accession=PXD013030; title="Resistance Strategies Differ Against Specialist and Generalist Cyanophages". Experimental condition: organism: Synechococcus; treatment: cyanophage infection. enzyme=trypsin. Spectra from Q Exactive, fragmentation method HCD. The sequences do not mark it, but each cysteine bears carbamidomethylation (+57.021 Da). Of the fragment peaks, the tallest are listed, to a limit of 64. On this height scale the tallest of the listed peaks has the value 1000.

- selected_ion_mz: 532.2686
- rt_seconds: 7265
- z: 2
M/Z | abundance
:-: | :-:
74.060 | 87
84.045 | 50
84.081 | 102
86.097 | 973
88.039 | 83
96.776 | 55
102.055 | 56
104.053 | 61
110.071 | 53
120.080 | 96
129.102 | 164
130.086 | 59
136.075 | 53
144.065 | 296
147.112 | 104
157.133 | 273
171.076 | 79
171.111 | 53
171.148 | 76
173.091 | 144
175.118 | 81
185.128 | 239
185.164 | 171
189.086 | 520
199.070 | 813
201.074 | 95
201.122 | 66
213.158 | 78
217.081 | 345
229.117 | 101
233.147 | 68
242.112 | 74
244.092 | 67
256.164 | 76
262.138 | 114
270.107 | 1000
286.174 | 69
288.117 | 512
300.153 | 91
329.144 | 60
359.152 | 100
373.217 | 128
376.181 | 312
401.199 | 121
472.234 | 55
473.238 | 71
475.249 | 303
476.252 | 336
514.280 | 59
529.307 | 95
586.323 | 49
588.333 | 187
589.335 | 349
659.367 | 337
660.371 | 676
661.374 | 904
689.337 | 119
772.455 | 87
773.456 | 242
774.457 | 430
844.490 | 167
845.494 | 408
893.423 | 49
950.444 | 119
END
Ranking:
1) IGGFCGVPTR, fairly confident, 90%
Modified residues: only the fixed ones; Share of listed intensity explained: 14%; Cleavages seen: 6 of 9; Measured neutral mass: 1062.523 Da
Assigned peaks:
74.060  immonium T
86.097  immonium L/I
120.080  immonium F
171.111  b2
175.118  y1
373.217  y3
529.307  y5
689.337  y6
893.423  y8
950.444  y9